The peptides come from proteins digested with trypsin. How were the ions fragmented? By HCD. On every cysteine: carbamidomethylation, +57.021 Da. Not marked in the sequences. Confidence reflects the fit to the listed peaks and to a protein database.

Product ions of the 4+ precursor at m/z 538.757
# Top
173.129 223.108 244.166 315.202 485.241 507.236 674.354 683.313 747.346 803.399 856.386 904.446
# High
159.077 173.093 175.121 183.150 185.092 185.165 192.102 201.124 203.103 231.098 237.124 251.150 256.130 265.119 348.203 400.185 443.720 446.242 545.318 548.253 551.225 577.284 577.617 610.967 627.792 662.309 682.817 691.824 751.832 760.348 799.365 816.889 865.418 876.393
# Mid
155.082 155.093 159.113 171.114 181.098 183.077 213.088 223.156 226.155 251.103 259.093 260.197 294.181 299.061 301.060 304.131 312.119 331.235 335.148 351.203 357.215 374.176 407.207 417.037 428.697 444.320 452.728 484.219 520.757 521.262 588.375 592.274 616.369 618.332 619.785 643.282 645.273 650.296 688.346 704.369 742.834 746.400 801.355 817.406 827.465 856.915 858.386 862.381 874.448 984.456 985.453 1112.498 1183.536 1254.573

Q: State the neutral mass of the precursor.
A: Result 2150.999 Da; calc: (m/z − 1.00728) × 4.

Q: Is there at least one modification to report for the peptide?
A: No, there is none to report.

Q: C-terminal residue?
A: R = arginine.

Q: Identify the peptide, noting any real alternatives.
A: ASYTPLHQAAQQGHNNCVR
Reliability: very strong, 99%
Runners-up: nothing close

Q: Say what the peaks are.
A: 683.313 y12-17(2+), 856.386 y7, 507.236 y13(3+), 485.241 b9(2+), 662.309 y5, 548.253 y4, 577.617 y15(3+)+i, 760.348 y13(2+), 175.121 y1, 577.284 y15(3+), 865.418 y15(2+), 799.365 y6, 627.792 y11(2+), 610.967 y16(3+), 400.185 y6(2+), 691.824 y12(2+), 159.077 b2, 348.203 int(PLH), 751.832 y13-17(2+), 816.889 y14(2+), 618.332 int(PLHQAA), 521.262 b10(2+)+i, 1254.573 y11, 520.757 b10(2+), 985.453 y8+i, 984.456 y8, 1183.536 y10, 1112.498 y9, 428.697 y7(2+), 592.274 y10(2+), 856.915 y15-17(2+), 484.219 y8-17(2+), 304.131 b3-18, 645.273 y5-17

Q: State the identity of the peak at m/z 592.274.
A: The m/z 592.274 peak is y10(2+), meaning the last 10 residues (AQQGHNNCVR), charge 2+.

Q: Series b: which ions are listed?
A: b2, b9 and b10.

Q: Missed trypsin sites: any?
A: No, none.